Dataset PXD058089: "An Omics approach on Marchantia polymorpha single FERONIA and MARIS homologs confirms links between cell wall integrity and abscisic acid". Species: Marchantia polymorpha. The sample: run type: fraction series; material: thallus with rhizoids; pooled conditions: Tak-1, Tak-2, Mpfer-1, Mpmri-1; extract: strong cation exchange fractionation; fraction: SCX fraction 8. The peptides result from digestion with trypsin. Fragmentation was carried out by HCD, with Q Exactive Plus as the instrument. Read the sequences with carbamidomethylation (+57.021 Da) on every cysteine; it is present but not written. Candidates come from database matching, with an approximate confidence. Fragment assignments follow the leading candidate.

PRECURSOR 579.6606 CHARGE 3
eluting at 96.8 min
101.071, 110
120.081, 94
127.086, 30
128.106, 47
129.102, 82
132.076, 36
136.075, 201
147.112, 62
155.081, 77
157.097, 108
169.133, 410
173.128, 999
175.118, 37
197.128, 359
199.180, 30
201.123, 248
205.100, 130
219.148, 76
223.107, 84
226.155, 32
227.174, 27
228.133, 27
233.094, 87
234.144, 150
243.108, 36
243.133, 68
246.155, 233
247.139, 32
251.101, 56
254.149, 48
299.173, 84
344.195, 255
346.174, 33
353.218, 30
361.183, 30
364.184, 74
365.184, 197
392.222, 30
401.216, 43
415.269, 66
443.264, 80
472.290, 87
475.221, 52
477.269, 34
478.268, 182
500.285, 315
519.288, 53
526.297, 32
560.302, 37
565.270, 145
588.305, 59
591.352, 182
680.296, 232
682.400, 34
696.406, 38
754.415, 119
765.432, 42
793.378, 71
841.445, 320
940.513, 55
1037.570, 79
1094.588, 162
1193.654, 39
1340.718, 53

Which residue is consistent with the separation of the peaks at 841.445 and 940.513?
Gap of 99.068 observed, consistent with residue mass 99.068 for valine (V).

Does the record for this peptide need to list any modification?
Negative.

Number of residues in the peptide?
A total of 16 residues.

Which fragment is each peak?
173.128,a2
169.133,int(VP-CO)
197.128,int(VP)
841.445,y7
500.285,int(PVFVG)
344.195,int(PVF)
201.123,b2
136.075,imm(Y)
365.184,y3
478.268,y4
591.352,y5
1094.588,y10
234.144,y2
754.415,y6
157.097,int(VG)
120.081,imm(F)
223.107,int(SY-CO)
129.102,y1-H2O
443.264,int(VPVF)
1037.570,y9
155.081,int(GP)
364.184,int(SYL)
147.112,y1
251.101,int(SY)
940.513,y8
519.288,y9(2+)
1340.718,y12
254.149,int(VGP)
401.216,int(FVGP)
1193.654,y11
560.302,int(PVSYL)
477.269,int(SYLI)
346.174,int(SYL-H2O)
526.297,b5-H2O
199.180,int(LI-CO)
353.218,int(VGPV)
127.086,int(GP-CO)
227.174,int(LI)

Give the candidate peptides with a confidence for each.
TVPVFVGPVSYLIMSK, 99%

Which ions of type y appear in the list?
y1, y2, y3, y4, y5, y6, y7, y8, y9, y10, y11 and y12.

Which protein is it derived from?
5-methyltetrahydropteroyltriglutamate--homocysteine S-methyltransferase (Mp_1g04570, A0AAF6ALH6), residues 231 to 246; number of other genes with the same peptide: 1.

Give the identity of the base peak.
Peak at m/z 173.128, assigned a2: the first 2 residues (TV), charge 1+, minus CO.